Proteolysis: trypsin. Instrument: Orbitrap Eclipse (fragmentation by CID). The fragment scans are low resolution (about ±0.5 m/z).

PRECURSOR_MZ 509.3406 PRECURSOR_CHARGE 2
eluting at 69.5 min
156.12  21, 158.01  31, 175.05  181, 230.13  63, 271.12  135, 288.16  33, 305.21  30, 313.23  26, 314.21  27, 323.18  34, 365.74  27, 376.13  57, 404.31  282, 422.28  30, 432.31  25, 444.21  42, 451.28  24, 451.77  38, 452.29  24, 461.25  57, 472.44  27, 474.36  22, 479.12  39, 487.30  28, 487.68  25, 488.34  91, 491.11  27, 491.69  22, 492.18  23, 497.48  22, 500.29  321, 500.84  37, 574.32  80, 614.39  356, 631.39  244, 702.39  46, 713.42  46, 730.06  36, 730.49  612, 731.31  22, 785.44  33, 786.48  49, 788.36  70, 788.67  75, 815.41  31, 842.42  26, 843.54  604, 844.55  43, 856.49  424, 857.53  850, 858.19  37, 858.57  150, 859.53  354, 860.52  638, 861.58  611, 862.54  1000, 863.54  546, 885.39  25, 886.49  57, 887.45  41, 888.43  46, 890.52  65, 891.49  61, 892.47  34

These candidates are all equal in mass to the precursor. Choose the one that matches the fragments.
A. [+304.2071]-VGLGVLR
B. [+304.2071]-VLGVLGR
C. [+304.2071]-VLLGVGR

(A)

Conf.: 0.90
Could also be: [+304.2071]-VLGGVLR - 0.10
Ions assigned for the leading candidate: 730.49 = b5+; 843.54 = b6+; 614.39 = y6+; 500.29 = precursor-H2O++; 404.31 = b1+; 631.39 = b4+; 175.05 = y1+; 271.12 = y2-NH3+; 574.32 = b3+; 461.25 = b2+; 844.55 = b6+ 13C; 288.16 = y2+; 731.31 = b5+ 13C